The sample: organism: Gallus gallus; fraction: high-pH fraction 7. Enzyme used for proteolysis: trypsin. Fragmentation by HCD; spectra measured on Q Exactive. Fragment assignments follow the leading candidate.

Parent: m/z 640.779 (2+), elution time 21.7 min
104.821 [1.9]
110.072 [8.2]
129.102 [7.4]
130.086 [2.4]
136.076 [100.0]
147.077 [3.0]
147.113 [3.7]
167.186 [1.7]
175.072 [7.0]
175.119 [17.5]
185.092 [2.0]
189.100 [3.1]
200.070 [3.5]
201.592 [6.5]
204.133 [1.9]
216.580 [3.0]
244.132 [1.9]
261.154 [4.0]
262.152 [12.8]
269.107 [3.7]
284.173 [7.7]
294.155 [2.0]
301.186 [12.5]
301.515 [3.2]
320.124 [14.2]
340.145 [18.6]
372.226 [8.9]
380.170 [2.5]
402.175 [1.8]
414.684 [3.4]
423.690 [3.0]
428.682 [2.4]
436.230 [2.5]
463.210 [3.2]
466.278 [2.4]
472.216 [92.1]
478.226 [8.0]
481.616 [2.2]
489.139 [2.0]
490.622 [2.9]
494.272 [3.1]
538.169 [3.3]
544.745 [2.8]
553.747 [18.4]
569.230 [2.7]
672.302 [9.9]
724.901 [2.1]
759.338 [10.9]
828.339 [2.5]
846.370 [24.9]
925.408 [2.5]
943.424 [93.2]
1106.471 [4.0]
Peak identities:
136.076	Y immonium
943.424	y(9)
472.216	y(9)^2+
846.370	y(8)
553.747	y(10)^2+
175.119	y(1)
320.124	b(3)-H2O
262.152	y(2)
759.338	y(7)
672.302	y(6)
110.072	H immonium
478.226	y(4)
175.072	b(2)
1106.471	y(10)
414.684	y(8)-H2O^2+
463.210	y(9)-H2O^2+
423.690	y(8)^2+
147.077	a(2)
544.745	y(10)-H2O^2+
925.408	y(9)-H2O
380.170	y(7)^2+
185.092	PS internal
402.175	b(8)^2+
ID: SSYPSSGHSESR (near certain, 99%)
Mods: none
Monoisotopic mass: 1279.5429 Da
Matched intensity: 78%
Species: Gallus gallus
Residues the ladder does not order: G7-H8, S9-E10